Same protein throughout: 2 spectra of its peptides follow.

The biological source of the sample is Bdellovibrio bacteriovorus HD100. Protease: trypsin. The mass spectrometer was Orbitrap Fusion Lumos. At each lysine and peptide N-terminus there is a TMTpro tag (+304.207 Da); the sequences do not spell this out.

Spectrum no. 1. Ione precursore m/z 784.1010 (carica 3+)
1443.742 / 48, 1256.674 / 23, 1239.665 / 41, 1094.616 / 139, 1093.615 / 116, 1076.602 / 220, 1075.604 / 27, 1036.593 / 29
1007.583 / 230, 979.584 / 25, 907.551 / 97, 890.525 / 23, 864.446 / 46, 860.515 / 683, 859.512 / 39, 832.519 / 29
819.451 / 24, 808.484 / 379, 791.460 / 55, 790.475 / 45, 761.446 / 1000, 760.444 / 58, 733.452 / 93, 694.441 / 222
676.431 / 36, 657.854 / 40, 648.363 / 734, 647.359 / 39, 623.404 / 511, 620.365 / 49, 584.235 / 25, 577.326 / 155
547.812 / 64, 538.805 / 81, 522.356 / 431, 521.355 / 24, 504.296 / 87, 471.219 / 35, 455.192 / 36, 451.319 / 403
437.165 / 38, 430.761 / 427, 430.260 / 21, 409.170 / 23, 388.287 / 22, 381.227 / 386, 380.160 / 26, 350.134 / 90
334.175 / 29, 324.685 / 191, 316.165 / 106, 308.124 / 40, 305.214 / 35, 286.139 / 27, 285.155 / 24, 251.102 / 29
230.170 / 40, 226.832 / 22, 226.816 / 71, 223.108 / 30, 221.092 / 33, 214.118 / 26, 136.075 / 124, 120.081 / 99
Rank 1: GTNAIVFSYGEVNATAK (confident)
Identified fragments:
1443.742 / 48 <b11>, 1256.674 / 23 <y9>, 1239.665 / 41 <b9-H2O>, 1094.616 / 139 <b8>, 1093.615 / 116 <y8>, 1076.602 / 220 <b8-H2O>, 1075.604 / 27 <y8-H2O>, 1036.593 / 29 <y7>
1007.583 / 230 <b7>, 979.584 / 25 <a7>, 907.551 / 97 <y6>, 890.525 / 23 <y6-NH3>, 864.446 / 46 <?>, 860.515 / 683 <b6>, 859.512 / 39 <?>, 832.519 / 29 <a6>
819.451 / 24 <?>, 808.484 / 379 <y5>, 791.460 / 55 <y5-NH3>, 790.475 / 45 <y5-H2O>, 761.446 / 1000 <b5>, 760.444 / 58 <?>, 733.452 / 93 <a5>, 694.441 / 222 <y4>
676.431 / 36 <y4-H2O>, 657.854 / 40 <?>, 648.363 / 734 <b4>, 647.359 / 39 <?>, 623.404 / 511 <y3>, 620.365 / 49 <a4>, 584.235 / 25 <?>, 577.326 / 155 <b3>
547.812 / 64 <?>, 538.805 / 81 <?>, 522.356 / 431 <y2>, 521.355 / 24 <?>, 504.296 / 87 <?>, 471.219 / 35 <?>, 455.192 / 36 <int(FSYG)>, 451.319 / 403 <y1>
437.165 / 38 <int(SYGE)>, 430.761 / 427 <?>, 430.260 / 21 <?>, 409.170 / 23 <?>, 388.287 / 22 <?>, 381.227 / 386 <?>, 380.160 / 26 <?>, 350.134 / 90 <int(YGE)>
334.175 / 29 <int(VFS)>, 324.685 / 191 <?>, 316.165 / 106 <int(VFS-H2O)>, 308.124 / 40 <int(SYG)>, 305.214 / 35 <cleaved tag>, 286.139 / 27 <int(GEV)>, 285.155 / 24 <int(VNA)>, 251.102 / 29 <int(SY)>
230.170 / 40 <?>, 226.832 / 22 <?>, 226.816 / 71 <?>, 223.108 / 30 <int(SY-CO)>, 221.092 / 33 <int(YG)>, 214.118 / 26 <int(VN)>, 136.075 / 124 <imm. Y>, 120.081 / 99 <imm. F>

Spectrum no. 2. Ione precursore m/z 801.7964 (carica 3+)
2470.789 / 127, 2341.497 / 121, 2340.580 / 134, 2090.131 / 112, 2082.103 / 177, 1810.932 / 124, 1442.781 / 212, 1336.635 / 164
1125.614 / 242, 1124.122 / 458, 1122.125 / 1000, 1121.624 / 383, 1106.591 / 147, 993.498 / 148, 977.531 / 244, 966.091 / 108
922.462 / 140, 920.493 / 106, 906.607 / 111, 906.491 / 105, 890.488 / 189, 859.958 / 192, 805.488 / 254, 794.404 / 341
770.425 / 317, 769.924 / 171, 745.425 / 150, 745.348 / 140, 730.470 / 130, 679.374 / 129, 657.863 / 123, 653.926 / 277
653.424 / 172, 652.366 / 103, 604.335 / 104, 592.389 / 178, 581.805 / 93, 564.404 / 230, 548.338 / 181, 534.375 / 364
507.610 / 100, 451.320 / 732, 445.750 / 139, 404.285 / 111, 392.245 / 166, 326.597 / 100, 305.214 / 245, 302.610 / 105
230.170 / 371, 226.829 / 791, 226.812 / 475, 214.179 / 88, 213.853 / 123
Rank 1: SGVMDGAALDDAKIK (confident)
Identified fragments:
2470.789 / 127 <?>, 2341.497 / 121 <?>, 2340.580 / 134 <?>, 2090.131 / 112 <?>, 2082.103 / 177 <?>, 1810.932 / 124 <?>, 1442.781 / 212 <?>, 1336.635 / 164 <b11>
1125.614 / 242 <?>, 1124.122 / 458 <?>, 1122.125 / 1000 <?>, 1121.624 / 383 <?>, 1106.591 / 147 <b9>, 993.498 / 148 <b8>, 977.531 / 244 <?>, 966.091 / 108 <?>
922.462 / 140 <b7>, 920.493 / 106 <b13 2+>, 906.607 / 111 <?>, 906.491 / 105 <?>, 890.488 / 189 <?>, 859.958 / 192 <?>, 805.488 / 254 <y10 2+>, 794.404 / 341 <b5>
770.425 / 317 <?>, 769.924 / 171 <?>, 745.425 / 150 <?>, 745.348 / 140 <?>, 730.470 / 130 <?>, 679.374 / 129 <b4>, 657.863 / 123 <?>, 653.926 / 277 <?>
653.424 / 172 <?>, 652.366 / 103 <?>, 604.335 / 104 <?>, 592.389 / 178 <?>, 581.805 / 93 <?>, 564.404 / 230 <y2>, 548.338 / 181 <b3>, 534.375 / 364 <y4 2+>
507.610 / 100 <?>, 451.320 / 732 <y1>, 445.750 / 139 <?>, 404.285 / 111 <?>, 392.245 / 166 <b1>, 326.597 / 100 <?>, 305.214 / 245 <cleaved tag>, 302.610 / 105 <?>
230.170 / 371 <?>, 226.829 / 791 <?>, 226.812 / 475 <?>, 214.179 / 88 <?>, 213.853 / 123 <?>

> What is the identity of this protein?
Large ribosomal subunit protein uL10 (rplJ, Q6MJ05).

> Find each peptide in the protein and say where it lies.
GTNAIVFSYGEVNATAK (85-101), SGVMDGAALDDAKIK (117-131).

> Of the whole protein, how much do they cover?
The sequence coverage is 32 of 182 residues, equal to 18%.